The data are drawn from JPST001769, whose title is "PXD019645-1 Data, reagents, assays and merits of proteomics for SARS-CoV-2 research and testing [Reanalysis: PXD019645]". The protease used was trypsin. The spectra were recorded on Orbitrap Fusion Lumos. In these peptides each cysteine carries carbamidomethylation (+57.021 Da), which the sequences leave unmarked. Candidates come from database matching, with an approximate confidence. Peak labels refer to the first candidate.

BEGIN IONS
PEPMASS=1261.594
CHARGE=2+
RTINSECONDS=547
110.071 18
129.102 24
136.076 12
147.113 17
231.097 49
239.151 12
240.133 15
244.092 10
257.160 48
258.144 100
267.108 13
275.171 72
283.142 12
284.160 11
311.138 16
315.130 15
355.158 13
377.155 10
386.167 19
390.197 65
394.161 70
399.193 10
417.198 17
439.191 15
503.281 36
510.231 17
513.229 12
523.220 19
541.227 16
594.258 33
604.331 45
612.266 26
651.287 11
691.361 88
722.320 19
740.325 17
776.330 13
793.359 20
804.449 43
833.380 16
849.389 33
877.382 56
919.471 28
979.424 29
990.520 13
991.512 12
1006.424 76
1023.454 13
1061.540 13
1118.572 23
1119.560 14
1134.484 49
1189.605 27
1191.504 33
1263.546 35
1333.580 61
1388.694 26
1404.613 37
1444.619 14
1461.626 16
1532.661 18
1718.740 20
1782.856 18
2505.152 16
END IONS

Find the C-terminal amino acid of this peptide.
Lysine (K).

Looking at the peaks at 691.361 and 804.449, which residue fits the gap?
Observed difference: 113.088. Matching residue: leucine or isoleucine (L/I). Residue mass: 113.084.

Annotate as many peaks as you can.
y1+ 147.113
y2+ 275.171
y3+ 390.197
y4+ 503.281
y5+ 604.331
y6+ 691.361
y7+ 804.449
y8+ 919.471
y10+ 1061.540
y11+ 1118.572
y12+ 1189.605
y15+ 1388.694
y18+ 1782.856
b2+ 231.097
b3+ 394.161
b4+ 541.227
b5+ 612.266
b6+ 740.325
b7+ 877.382
b8+ 1006.424
b9+ 1134.484
b10+ 1191.504
b12+ 1333.580
b13+ 1404.613
b14+ 1461.626
b15+ 1532.661
b17+ 1718.740
y1-H2O+ 129.102
y2-H2O+ 257.160
y2-NH3+ 258.144
b4-H2O+ 523.220
b5-H2O+ 594.258
b6-H2O+ 722.320
b14-NH3+ 1444.619
b16-H2O++ 793.359
a7+ 849.389
internal DQ 244.092
internal HE 267.108
internal YF-CO 283.142
internal YF 311.138
internal EQG 315.130
internal EQGA 386.167
internal DIST 417.198
internal YFAQ 510.231
imm(H) 110.071
imm(Y) 136.076

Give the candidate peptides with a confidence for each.
1. TEYFAQHEQGAAAGAADISTLDQK [99%]

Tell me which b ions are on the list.
b2, b3, b4, b5, b6, b7, b8, b9, b10, b12, b13, b14, b15 and b17.

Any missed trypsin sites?
Missed sites: 0.

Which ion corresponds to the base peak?
The identity of the m/z 258.144 peak is y2-NH3+: the last 2 residues (QK), charge 1+ after loss of ammonia.